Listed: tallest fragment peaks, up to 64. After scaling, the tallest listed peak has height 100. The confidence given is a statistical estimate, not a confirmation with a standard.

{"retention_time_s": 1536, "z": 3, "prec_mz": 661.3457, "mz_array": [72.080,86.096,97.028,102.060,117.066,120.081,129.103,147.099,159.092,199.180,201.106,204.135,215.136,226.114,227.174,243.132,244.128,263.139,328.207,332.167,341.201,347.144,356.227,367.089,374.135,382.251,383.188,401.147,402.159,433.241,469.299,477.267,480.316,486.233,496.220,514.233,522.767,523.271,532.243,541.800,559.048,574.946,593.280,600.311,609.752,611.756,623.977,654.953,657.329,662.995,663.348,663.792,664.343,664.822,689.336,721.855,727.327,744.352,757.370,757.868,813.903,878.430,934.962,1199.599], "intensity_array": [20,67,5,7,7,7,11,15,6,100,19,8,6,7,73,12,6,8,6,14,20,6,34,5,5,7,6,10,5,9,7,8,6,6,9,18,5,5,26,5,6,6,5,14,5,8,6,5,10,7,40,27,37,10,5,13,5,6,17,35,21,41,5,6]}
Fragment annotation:
199.180  a2
227.174  b2
86.096  Imm-L/I
878.430  y18²⁺
813.903  y17²⁺
757.370  y16²⁺
600.311  y13²⁺
721.855  y15²⁺
243.132  int IE
129.103  y1-H2O
657.329  y7
664.822  y14²⁺
433.241  y5
204.135  y2
469.299  b4
1199.599  y13
215.136  int IE-CO
934.962  y19²⁺
402.159  int NETG
Top hit: LIEIANETGAEAISHGATGK
Confidence: highly likely, 90%
Bonds covered: 10 of 19
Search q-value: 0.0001
From protein: Argininosuccinate synthase (argG, G4SY18)
Taxon: Methylotuvimicrobium alcaliphilum
Residues the ladder does not order: T8-I13, S14-H15, G16-T18, G19-K20

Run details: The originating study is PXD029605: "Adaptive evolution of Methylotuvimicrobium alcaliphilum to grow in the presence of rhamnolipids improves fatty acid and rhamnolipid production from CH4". Organism of origin: Methylotuvimicrobium alcaliphilum 20Z. The study asks how a Methylotuvimicrobium alcaliphilum strain adapted by laboratory evolution to tolerate rhamnolipids differs from its parent when grown on methane without rhamnolipids. The wild-type and adapted (DASS) strains were grown in triplicate in Pi medium under methane–air, and cells were harvested at 24 and 48 h for whole-proteome analysis. Proteomic results were combined with metabolite and fatty acid measurements. Batch cultures in 10 ml Pi medium (3% NaCl) under methane:air at 30°C; cells harvested at 24 and 48 h, stored at −80°C; whole-proteome digestion and LC-MS/MS per published protocol; label-free NSAF quantification. The sample: material: cells; medium: Pi medium with methane. enzyme=trypsin. The mass spectrometer was 6550 iFunnel Q-TOF LC/MS.